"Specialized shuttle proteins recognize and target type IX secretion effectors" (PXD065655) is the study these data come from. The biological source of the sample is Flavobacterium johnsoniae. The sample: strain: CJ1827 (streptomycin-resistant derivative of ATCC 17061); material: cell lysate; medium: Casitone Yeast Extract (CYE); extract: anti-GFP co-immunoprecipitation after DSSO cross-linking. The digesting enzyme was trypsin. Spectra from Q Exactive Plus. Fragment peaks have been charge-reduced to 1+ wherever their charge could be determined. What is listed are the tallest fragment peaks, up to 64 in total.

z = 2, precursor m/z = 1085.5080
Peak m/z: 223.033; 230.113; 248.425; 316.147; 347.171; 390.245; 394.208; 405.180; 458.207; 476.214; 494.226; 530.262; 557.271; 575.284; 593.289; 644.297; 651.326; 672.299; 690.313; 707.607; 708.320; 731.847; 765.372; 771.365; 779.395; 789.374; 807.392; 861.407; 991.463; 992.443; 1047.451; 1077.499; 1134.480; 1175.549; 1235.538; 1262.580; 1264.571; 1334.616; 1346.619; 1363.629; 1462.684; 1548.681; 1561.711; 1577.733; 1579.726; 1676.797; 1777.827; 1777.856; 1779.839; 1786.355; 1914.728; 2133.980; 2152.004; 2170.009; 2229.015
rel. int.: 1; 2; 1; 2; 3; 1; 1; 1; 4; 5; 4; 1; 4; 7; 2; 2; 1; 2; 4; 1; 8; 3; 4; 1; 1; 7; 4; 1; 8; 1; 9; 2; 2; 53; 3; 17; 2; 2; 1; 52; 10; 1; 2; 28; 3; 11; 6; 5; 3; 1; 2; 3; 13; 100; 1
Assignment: AGTYTVDVTSPSPENC(cam)TSRK (prob. 0.99)
Mods: carbamidomethylation on C16
Chemical formula: C89H144N26O35S
Intensity explained: 80%
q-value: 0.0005
Protein: Gliding motility-associated C-terminal domain-containing protein (SAMN05444388_101192, A0A1M5G014)
Species: Flavobacterium johnsoniae
Fragment matches:
- b3, 230.113
- y3, 390.245
- b5-H2O, 476.214
- b5, 494.226
- b6-H2O, 575.284
- b6, 593.289
- y5, 651.326
- b7-H2O, 690.313
- b7, 708.320
- y13^2, 731.847
- y6, 765.372
- a8, 779.395
- y14^2, 789.374
- b8, 807.392
- y8, 991.463
- y10, 1175.549
- y11, 1262.580
- y12-NH3, 1346.619
- y12, 1363.629
- y13, 1462.684
- y14, 1577.733
- y15, 1676.797
- y16, 1777.827
- prec, 2170.009